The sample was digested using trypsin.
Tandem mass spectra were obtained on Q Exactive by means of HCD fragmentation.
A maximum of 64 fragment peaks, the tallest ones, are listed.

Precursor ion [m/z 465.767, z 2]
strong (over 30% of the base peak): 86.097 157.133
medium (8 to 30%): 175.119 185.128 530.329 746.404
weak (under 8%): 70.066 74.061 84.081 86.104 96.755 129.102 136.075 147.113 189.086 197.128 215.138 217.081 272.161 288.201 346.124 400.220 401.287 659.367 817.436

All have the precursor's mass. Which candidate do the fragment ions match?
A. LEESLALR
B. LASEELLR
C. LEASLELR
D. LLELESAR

LASEELLR, labeled B.

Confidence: 99%
Peak labels:
* 175.119 = y1 +R
* 288.201 = y2 +L
* 401.287 = y3 +L
* 530.329 = y4 +E
* 659.367 = y5 +E
* 746.404 = y6 +S
* 817.436 = y7 +A
* 185.128 = b2 +LA
* 272.161 = b3 +S
* 400.220 = y7-18^2
* 157.133 = a2
* 189.086 = SE-28 internal
* 217.081 = SE internal
* 346.124 = SEE internal
* 86.097 = imm L/I